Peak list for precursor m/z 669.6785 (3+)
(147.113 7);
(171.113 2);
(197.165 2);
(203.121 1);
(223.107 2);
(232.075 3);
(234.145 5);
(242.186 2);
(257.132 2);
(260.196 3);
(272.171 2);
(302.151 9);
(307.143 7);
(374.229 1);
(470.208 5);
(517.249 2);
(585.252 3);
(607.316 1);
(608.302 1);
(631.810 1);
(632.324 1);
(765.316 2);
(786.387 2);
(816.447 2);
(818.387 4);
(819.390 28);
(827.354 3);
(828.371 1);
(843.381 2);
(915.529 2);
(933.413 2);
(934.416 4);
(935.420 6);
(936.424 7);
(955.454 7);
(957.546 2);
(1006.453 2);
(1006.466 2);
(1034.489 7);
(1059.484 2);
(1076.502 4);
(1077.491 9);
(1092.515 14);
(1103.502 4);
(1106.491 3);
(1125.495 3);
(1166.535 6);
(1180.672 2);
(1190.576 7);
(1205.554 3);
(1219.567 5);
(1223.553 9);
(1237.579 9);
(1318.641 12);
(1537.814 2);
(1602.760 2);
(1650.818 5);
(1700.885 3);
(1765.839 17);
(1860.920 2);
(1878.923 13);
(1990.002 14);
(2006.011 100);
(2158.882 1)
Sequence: KLDSTTVAVHKDEIYC[+57.0215]K (99%)
Mods: carbamidomethylation on C16
Chemical formula: C87H143N23O29S
Theoretical neutral mass: 2006.0143 Da
Precursor error: -0.3 ppm
Intensity explained: 23%
Cleavages seen: 11 of 16
Measured neutral mass: 2006.014 Da
Order not fixed by the main ion series: S4-V7, D12-I14
Annotated peaks: 147.11 (y1), 242.19 (b2), 307.14 (y2), 470.21 (y3), 631.81 (y10^2+), 816.45 (b8), 827.35 (y6), 955.45 (y7), 1092.52 (y8), 1180.67 (b11), 1537.81 (b14), 1650.82 (y14), 1700.89 (b15), 1765.84 (y15), 1860.92 (b16), 1878.92 (y16)

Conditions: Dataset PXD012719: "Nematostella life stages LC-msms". Origin (species): Nematostella vectensis. The protein sample was treated with trypsin for digestion. Spectrometer: Q Exactive. Fragments with a clear isotope pattern were recalculated as singly charged ions.